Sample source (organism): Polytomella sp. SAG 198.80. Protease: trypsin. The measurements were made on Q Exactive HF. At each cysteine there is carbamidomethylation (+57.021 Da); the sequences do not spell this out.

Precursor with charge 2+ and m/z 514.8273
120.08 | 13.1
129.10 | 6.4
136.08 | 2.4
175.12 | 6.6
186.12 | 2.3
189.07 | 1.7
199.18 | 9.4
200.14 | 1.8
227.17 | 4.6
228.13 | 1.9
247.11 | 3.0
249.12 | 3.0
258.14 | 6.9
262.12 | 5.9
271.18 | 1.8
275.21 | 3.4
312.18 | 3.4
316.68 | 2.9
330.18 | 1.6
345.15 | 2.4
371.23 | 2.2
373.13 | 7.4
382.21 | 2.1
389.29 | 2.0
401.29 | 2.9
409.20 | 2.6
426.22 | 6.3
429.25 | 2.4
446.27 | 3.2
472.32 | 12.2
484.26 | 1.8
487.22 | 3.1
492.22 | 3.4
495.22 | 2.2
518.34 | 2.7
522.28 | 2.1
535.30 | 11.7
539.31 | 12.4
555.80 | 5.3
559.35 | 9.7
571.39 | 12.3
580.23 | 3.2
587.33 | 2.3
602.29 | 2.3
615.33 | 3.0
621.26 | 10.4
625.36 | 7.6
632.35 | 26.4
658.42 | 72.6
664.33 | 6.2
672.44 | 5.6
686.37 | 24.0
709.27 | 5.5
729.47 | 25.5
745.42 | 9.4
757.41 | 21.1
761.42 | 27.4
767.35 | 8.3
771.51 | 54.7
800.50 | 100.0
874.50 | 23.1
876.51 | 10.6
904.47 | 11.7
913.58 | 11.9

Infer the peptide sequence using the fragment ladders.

The precursor at m/z 514.8273, charge 2+, has a neutral mass of 1027.640 Da.

The y ions, taken from the C-terminus, build up from water plus a proton (19.018):
y1 175.12: +156.10 = R
y3 401.29: +226.17 = a mass that would fit L/I + L/I
y4 472.32: +71.03 = A
y5 571.39: +99.07 = V
y6 658.42: +87.03 = S
y7 771.51: +113.09 = L/I
What remains between the final y ion and the whole peptide (MH+)? 257.14 = a gap that may be E + K, or R + T (this step gives no order)

b series | from N-terminus | start H+ (1.007):
b ion 258.14: +257.13 = a gap that may be A + W, or E + K, or R + T (this step gives no order)
b ion 371.23: +113.09 = L/I

Combined: <257.13>LSVA<226.17>R. These steps give only the mass of each gap. Mass does not tell L from I, so L stands for either.

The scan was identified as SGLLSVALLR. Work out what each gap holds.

- SGL: calculated 257.138, observed 257.13
- LL: calculated 226.168, observed 226.17
Calculated mass 1027.639 Da; observed 1027.640 Da.

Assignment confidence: near certain, 99%
Peak assignments:
| m/z | ion |
|---|---|
| 175.12 | y1 |
| 258.14 | b3 |
| 271.18 | y2-NH3 |
| 371.23 | b4 |
| 401.29 | y3 |
| 472.32 | y4 |
| 571.39 | y5 |
| 658.42 | y6 |
| 771.51 | y7 |
Further peaks fit a co-eluting peptide: LLAGLLTGIR (2+), giving b2 227.17, y4 446.27, y5 559.35, y6 672.44, y7 729.47, y8 800.50, y9 913.58